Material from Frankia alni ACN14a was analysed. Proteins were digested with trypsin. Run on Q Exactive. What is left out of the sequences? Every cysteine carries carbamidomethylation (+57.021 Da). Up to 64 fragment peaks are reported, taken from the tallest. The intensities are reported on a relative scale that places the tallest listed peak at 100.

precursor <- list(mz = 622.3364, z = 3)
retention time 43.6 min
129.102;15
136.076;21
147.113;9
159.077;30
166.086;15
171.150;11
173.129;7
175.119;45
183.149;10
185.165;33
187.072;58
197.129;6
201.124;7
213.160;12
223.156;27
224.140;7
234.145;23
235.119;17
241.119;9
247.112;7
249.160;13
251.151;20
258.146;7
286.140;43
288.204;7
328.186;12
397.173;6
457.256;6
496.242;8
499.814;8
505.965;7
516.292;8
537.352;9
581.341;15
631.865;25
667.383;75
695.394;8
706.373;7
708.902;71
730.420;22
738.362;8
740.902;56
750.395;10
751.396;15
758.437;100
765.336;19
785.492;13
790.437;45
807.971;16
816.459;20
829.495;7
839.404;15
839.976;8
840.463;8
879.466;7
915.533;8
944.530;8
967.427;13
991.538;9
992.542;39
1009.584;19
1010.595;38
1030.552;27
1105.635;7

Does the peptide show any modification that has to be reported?
The answer is yes: oxidation on M5.

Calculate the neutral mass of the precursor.
A neutral mass of 1863.987 Da follows from (m/z − 1.00728) × 3.

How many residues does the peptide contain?
Its length is 17 residues.

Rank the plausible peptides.
  DAVVM(ox)ATYGRPTISLVR 99%

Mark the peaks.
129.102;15 ?
136.076;21 imm(Y)
147.113;9 ?
159.077;30 a2
166.086;15 ?
171.150;11 ?
173.129;7 ?
175.119;45 y1
183.149;10 ?
185.165;33 ?
187.072;58 b2
197.129;6 ?
201.124;7 ?
213.160;12 ?
223.156;27 ?
224.140;7 ?
234.145;23 ?
235.119;17 ?
241.119;9 ?
247.112;7 ?
249.160;13 ?
251.151;20 ?
258.146;7 a3
286.140;43 b3
288.204;7 ?
328.186;12 ?
397.173;6 ?
457.256;6 ?
496.242;8 ?
499.814;8 y9++
505.965;7 ?
516.292;8 ?
537.352;9 ?
581.341;15 y10++
631.865;25 y11++
667.383;75 y12++
695.394;8 ?
706.373;7 ?
708.902;71 y13-CH4SO++
730.420;22 ?
738.362;8 ?
740.902;56 y13++
750.395;10 ?
751.396;15 ?
758.437;100 y14-CH4SO++
765.336;19 ?
785.492;13 y7
790.437;45 y14++
807.971;16 y15-CH4SO++
816.459;20 ?
829.495;7 ?
839.404;15 ?
839.976;8 y15++
840.463;8 ?
879.466;7 ?
915.533;8 ?
944.530;8 ?
967.427;13 ?
991.538;9 ?
992.542;39 ?
1009.584;19 ?
1010.595;38 ?
1030.552;27 ?
1105.635;7 ?
Apparently also in the isolation window: RPALVPLFDSK, charge 2, m/z 621.86; its peaks: 147.113 y1, 234.145 y2, 496.242 y4, 537.352 b5, 706.373 y6, 1009.584 b9